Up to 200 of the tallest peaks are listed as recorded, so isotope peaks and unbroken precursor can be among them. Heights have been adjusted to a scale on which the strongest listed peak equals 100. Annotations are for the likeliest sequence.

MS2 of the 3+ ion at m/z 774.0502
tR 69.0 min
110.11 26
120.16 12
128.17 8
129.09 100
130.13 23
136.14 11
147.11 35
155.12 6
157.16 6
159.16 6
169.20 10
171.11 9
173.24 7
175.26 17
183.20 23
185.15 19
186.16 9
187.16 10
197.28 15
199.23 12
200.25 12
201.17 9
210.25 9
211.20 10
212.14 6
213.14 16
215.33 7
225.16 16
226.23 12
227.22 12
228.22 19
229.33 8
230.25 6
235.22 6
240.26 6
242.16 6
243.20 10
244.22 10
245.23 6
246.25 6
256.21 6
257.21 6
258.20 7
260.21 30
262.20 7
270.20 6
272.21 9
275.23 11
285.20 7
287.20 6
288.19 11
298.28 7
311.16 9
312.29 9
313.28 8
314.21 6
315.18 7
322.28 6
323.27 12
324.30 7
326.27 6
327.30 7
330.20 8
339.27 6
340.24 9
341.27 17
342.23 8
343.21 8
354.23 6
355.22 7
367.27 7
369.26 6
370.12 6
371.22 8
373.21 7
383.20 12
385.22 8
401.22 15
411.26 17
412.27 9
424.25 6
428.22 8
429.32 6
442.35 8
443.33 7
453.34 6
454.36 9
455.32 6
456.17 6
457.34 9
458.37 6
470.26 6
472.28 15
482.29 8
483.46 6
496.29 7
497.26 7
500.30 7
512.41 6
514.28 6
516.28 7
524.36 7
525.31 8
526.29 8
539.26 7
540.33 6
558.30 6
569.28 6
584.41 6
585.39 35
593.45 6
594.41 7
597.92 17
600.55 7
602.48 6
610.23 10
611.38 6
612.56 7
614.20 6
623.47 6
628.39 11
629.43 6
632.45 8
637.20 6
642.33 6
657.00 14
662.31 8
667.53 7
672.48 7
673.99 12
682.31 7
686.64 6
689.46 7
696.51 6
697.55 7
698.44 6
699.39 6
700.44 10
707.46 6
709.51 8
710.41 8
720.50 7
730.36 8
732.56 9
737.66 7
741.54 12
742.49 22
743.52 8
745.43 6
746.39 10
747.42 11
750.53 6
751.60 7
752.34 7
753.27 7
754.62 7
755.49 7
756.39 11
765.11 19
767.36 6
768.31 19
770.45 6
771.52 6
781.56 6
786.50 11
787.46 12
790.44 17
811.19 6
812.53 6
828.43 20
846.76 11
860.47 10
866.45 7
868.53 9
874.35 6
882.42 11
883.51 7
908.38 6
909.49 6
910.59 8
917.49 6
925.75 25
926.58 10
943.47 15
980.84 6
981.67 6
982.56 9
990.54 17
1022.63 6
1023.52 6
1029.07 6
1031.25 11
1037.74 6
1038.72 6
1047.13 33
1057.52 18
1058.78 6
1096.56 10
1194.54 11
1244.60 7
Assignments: 129.09 [y1-H2O], 147.11 [y1], 585.39 [y5], 1047.13 [y20^2+], 260.21 [y2], 110.11 [imm. H], 828.43 [y8], 768.31 [precursor-H2O^3+], 228.22 [b2], 1057.52 [y10], 597.92 [y11^2+], 790.44 [y15^2+], 990.54 [y19^2+], 341.27 [b3], 943.47 [y9], 472.28 [y4], 741.54 [b7], 200.25 [a2], 323.27 [b3-H2O], 1194.54 [y11], 1031.25 [b20^2+], 882.42 [y17^2+], 628.39 [b6], 243.20 [y2-NH3], 1096.56 [y21^2+], 211.20 [b2-NH3], 700.44 [y6], 868.53 [b17^2+], 982.56 [b19^2+], 340.24 [y3-NH3], 171.11 [b3^2+], 632.45 [b12^2+], 371.22 [b7^2+], 662.31 [y12^2+], 339.27 [y3-H2O], 470.26 [b4], 629.43 [b6 isotope], 812.53 [b8]
Candidates, best first:
1) KVLESAIANAEHNDGADIDD(-18.01)LK, probability 0.80
2) KVLESAIANAEHNDGADID(-18.01)DLK, probability 0.10
Positional isomers that this scan does not fully resolve.
Precursor neutral mass: 2319.129 Da

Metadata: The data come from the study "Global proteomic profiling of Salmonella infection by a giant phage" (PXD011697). The biological material was derived from Salmonella phage SPN3US. Experimental condition: material: cells; medium: M9CA medium with glucose. Peptides were produced with trypsin as the protease. Instrument: Orbitrap Fusion Lumos. Low-resolution MS/MS; allow 0.5 m/z on fragment masses.